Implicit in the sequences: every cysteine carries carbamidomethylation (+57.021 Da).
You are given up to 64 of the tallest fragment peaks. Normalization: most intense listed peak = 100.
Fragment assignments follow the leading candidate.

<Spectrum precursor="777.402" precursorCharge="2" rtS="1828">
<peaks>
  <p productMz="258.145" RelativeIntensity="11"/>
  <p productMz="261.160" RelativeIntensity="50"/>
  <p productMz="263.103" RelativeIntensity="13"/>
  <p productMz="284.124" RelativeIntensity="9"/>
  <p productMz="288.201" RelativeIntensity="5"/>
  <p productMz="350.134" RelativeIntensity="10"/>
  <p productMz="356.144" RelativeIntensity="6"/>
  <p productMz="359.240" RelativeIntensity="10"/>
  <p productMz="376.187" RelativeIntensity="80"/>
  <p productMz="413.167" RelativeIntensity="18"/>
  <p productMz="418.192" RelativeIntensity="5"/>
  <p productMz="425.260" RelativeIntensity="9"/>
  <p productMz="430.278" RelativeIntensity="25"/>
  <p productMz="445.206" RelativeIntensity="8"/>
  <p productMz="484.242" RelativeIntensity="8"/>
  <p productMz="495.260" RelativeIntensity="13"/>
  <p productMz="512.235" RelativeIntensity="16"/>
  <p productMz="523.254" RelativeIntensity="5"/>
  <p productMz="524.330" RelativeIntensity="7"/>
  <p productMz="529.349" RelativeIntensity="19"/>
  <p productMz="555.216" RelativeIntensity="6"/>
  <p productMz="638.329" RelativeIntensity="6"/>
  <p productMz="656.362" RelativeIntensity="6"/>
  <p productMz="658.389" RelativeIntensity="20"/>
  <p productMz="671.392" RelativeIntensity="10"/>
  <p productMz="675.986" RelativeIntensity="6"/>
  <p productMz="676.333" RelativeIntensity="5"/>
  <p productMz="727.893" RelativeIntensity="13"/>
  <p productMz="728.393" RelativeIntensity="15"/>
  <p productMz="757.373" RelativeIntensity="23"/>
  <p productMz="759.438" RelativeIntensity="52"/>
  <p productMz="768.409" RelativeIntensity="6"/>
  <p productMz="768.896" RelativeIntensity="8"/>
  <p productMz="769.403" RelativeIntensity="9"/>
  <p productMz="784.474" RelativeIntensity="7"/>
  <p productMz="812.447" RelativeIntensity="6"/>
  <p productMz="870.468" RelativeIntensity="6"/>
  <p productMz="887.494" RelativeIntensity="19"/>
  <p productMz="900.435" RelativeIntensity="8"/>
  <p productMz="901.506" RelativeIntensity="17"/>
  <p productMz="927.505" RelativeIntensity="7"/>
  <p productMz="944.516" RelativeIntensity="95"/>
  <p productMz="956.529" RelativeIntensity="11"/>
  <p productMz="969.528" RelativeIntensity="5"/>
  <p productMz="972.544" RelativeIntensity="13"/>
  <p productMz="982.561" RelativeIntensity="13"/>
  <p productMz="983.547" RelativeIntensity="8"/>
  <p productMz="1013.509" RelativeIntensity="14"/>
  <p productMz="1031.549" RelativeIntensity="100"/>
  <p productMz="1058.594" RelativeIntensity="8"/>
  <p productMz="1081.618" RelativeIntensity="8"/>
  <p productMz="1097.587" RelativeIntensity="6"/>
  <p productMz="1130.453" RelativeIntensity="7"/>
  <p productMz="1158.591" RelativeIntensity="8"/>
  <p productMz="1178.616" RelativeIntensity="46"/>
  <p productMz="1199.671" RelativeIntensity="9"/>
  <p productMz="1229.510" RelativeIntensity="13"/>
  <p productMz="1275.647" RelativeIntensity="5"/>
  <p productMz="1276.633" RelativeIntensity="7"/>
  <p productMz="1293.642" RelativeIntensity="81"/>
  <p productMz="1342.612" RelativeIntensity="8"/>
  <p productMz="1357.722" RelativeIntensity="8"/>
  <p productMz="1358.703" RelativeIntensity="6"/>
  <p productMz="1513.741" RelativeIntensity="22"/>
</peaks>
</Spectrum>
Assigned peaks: 359.240 (y3 +LAR); 430.278 (y4 +A); 529.349 (y5 +V); 658.389 (y6 +E); 759.438 (y7 +T); 887.494 (y8 +Q); 944.516 (y9 +G); 1031.549 (y10 +S); 1178.616 (y11 +F); 1293.642 (y12 +D); 261.160 (b2 +FL); 376.187 (b3 +D); 523.254 (b4 +F); 870.468 (y8-NH3); 495.260 (a4); 768.896 (prec-NH3 2+); 263.103 (internal DF); 350.134 (internal DFS); 769.403 (prec-NH3 2+ M+1)
Best match: FLDFSGQTEVALAR [firm]
Mods: none
Molecular formula: C70H108N18O22
Intensity explained: 61%
Backbone bonds with an ion: 10 of 13
Protein: PilZ domain-containing protein (MXAN_2649, Q1D905)
Protein positions: 164-177
Measured neutral mass: 1552.789 Da
Probably mixed in: VAALAKEELGVPEGEVPEESDGDLFVHLR/4 at m/z 777.15, with 288.201 (y2); 425.260 (y3); 524.330 (y4); 812.447 (b8); 956.529 (y8); 982.561 (b10); 1158.591 (y10)

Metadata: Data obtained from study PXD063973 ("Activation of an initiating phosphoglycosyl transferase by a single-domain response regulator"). Organism of origin: Myxococcus xanthus DK 1622. Peptides were generated by digestion with trypsin. These are HCD spectra acquired on Orbitrap Exploris 480.